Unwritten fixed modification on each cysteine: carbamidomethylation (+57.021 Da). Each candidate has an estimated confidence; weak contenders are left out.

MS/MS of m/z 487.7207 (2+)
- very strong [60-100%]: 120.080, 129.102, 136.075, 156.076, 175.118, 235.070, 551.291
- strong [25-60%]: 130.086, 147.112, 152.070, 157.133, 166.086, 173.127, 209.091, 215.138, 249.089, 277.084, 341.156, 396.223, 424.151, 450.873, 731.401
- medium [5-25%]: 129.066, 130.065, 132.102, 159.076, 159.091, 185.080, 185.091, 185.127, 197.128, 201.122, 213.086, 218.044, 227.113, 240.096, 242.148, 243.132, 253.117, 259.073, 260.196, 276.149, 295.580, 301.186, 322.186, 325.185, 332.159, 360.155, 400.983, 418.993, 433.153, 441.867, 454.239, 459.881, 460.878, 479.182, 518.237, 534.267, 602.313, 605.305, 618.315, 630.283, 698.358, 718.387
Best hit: M[Oxidation]EFPLNAH
Confidence: 0.99
Elemental formula: C43H63N11O13S
Calculated mass: 973.4328 Da
Precursor mass error: -6.1 ppm
Share of listed intensity explained: 33%
From protein: Collagen alpha-3(VI) chain (Col6a3, E9PWQ3)
Species: Mus musculus
Neutral mass: 973.427 Da
Order not shown by the fragments: M1-E2
Peak labels:
120.080  imm F
156.076  y1
213.086  b2-64
227.113  y2
249.089  a2
259.073  b2-18
276.149  y5^2
277.084  b2
325.185  internal PLN
341.156  y3
360.155  b3-64
396.223  internal PLNA
424.151  b3
454.239  y4
534.267  y5-17
551.291  y5
698.358  y6

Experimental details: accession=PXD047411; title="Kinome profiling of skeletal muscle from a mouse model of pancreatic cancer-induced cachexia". The material is from Mus musculus. The sample: strain: C57BL/6J; material: quadriceps muscle; extract: multiplexed kinase inhibitor bead enrichment. The peptides come from proteins digested with trypsin. MS/MS on Q Exactive HF, fragmentation by HCD.